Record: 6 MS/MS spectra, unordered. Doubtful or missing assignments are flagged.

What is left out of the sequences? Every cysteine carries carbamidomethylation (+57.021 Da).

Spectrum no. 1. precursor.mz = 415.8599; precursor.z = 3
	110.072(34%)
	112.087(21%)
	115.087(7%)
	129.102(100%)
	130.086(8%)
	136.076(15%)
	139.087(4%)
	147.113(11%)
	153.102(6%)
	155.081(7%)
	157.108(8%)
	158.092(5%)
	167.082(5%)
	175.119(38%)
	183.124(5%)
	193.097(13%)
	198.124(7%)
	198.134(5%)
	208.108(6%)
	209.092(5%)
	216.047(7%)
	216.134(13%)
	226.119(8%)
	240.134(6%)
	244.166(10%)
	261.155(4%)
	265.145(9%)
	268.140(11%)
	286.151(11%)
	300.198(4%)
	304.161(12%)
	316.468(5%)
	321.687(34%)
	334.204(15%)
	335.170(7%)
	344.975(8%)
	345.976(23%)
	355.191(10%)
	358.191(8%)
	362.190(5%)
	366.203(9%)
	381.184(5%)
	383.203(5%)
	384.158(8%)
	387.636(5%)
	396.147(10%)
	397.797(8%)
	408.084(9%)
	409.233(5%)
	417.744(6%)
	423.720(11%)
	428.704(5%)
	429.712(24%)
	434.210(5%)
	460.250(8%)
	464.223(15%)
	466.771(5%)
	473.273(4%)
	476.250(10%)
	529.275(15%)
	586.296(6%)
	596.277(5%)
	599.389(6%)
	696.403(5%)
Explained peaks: -
Proposed peptide: no confident match

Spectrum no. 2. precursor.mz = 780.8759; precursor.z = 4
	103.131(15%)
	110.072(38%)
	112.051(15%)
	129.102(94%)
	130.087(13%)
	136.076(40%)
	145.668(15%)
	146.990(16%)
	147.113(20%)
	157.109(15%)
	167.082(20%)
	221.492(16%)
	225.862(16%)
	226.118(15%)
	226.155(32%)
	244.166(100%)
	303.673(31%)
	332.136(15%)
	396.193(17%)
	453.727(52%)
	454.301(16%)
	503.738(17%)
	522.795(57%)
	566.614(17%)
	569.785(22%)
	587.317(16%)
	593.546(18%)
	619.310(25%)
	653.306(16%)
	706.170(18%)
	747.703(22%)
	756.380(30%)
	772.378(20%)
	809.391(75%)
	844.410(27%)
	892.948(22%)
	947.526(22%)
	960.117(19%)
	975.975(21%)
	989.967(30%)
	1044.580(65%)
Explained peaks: -
Proposed peptide: no confident match

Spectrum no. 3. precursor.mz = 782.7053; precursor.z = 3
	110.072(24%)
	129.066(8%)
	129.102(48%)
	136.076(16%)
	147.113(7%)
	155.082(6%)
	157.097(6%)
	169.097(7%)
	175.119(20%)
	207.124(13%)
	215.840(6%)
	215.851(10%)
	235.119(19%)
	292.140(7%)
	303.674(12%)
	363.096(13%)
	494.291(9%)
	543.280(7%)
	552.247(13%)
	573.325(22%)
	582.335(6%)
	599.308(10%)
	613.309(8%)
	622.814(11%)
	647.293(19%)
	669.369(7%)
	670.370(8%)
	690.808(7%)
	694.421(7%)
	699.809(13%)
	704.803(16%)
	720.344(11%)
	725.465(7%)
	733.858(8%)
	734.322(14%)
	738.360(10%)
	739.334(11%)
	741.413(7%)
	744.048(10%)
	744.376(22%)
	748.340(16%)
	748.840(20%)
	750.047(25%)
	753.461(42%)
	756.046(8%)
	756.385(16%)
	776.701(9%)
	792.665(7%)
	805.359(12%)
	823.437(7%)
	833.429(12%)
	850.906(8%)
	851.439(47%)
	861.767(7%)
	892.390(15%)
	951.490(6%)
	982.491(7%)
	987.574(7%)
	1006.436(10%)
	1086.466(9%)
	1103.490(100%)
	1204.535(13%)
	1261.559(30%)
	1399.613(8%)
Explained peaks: 175.119 y1 | 647.293 y5 | 734.322 y6 | 805.359 y7 | 892.390 y8 | 1006.436 y9 | 1103.490 y10 | 552.247 y10^2+ | 1204.535 y11 | 1261.559 y12 | 699.809 y13^2+ | 748.340 y14^2+ | 738.360 b6 | 851.439 b7 | 543.280 b9^2+ | 690.808 y13-18^2+ | 739.334 y14-18^2+ | 720.344 b6-18 | 753.461 b7-98 | 833.429 b7-18 | 987.574 b9-98 | 494.291 b9-98^2+ | 573.325 b11-98^2+ | 613.309 b11-18^2+ | 823.437 a7 | 750.047 parent-98^3+ | 776.701 parent-18^3+ | 207.124 internal-PH-28 | 235.119 internal-PH | 292.140 internal-PHG | 110.072 Imm-H | 748.840 y14^2+ isotope
Proposed peptide: S[Phospho]RSLTLLPHGTPNSASPCSQR - 50%; else SRS[Phospho]LTLLPHGTPNSASPCSQR - 35%; else SRSLT[Phospho]LLPHGTPNSASPCSQR - 15%

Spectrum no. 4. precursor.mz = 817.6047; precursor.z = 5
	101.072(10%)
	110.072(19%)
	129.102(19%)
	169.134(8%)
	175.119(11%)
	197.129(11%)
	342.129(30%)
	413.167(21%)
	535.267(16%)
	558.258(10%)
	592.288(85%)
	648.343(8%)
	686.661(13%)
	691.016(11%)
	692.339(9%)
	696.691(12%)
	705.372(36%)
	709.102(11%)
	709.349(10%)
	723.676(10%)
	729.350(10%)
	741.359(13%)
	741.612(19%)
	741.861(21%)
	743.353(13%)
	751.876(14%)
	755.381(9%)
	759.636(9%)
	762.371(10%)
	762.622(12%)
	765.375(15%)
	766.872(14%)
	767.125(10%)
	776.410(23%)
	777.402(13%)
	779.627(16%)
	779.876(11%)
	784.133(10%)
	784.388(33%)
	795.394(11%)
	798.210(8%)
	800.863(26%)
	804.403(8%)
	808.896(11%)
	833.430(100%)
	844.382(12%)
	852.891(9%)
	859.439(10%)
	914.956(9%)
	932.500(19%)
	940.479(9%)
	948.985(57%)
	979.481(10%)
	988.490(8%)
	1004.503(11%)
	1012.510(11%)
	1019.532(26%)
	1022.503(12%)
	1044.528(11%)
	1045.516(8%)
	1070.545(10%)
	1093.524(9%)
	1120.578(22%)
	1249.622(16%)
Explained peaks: -
Proposed peptide: no peptide assigned

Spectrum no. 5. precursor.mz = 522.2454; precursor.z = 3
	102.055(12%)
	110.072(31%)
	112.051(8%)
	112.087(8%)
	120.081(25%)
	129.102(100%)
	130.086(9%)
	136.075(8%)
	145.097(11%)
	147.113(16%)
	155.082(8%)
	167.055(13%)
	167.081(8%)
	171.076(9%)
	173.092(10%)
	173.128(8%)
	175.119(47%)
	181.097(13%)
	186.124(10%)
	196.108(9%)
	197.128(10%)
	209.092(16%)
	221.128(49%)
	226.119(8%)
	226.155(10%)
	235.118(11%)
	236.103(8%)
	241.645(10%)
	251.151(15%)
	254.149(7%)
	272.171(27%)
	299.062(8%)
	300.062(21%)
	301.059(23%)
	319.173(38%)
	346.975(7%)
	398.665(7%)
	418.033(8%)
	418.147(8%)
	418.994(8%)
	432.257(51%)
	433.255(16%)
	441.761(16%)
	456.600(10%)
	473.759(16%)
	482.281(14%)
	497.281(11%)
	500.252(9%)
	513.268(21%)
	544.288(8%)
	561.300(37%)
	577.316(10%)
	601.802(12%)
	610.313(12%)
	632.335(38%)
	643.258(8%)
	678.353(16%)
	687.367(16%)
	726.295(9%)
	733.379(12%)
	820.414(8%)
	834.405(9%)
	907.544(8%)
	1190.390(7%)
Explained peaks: -
Proposed peptide: unassigned

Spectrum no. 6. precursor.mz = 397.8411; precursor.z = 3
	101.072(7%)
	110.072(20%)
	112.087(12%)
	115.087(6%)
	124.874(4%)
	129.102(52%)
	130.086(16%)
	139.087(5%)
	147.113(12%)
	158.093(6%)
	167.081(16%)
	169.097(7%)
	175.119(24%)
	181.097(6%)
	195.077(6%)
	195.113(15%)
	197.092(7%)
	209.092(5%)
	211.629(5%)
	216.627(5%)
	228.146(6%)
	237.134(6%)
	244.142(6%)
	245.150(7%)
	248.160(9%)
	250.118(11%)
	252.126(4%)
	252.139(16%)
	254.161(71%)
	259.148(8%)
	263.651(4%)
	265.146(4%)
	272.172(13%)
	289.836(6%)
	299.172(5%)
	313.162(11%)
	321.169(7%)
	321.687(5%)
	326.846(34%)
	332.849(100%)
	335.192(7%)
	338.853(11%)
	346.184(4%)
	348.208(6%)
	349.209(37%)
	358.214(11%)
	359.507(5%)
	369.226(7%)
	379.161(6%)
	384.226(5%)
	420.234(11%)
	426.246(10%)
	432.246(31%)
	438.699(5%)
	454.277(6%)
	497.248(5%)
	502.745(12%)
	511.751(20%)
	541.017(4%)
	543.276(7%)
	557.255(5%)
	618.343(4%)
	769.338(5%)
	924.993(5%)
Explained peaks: -
Proposed peptide: not identified

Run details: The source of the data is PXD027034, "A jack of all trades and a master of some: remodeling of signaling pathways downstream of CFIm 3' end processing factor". Sample from Homo sapiens. What were the spectra measured on? Q Exactive HF.